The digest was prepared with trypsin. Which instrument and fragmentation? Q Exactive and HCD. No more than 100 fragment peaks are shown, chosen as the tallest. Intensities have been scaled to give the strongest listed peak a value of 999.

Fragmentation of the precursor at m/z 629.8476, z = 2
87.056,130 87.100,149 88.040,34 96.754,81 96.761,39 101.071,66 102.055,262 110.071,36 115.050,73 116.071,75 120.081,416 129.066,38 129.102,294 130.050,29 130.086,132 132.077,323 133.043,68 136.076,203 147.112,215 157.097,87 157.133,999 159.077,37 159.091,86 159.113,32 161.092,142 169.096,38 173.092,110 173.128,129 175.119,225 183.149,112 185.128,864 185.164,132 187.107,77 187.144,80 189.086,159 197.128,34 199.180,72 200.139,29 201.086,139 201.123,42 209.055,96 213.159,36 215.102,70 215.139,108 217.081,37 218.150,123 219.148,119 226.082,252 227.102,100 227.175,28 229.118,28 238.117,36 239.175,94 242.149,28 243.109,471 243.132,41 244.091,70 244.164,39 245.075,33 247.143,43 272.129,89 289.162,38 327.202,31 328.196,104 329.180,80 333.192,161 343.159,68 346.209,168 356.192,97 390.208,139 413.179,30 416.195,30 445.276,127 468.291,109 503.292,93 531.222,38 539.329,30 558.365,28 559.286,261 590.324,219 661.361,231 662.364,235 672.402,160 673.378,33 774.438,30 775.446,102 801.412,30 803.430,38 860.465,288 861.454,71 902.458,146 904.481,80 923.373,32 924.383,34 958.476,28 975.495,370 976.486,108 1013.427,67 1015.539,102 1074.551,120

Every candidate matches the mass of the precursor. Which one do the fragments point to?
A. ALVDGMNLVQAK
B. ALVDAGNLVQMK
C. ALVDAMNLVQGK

ALVDGMNLVQAK, labeled A.

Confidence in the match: 0.99
Peak assignments: 147.11 = y1; 218.15 = y2; 346.21 = y3; 445.28 = y4; 558.37 = y5; 672.40 = y6; 860.47 = y8; 975.50 = y9; 1074.55 = y10; 185.13 = b2; 129.10 = y1-H2O; 130.09 = y1-NH3; 200.14 = y2-H2O; 201.12 = y2-NH3; 329.18 = y3-NH3; 328.20 = y6-NH3^2; 157.13 = a2; 327.20 = internal NLV; 416.20 = internal GMNL; 87.06 = N immonium; 88.04 = D immonium; 101.07 = Q immonium
Probably mixed in: NQLTELPEWK/2 at m/z 629.33, with 243.11 = b2; 333.19 = y2; 356.19 = b3; 559.29 = y4; 801.41 = y6; 902.46 = y7; 1015.54 = y8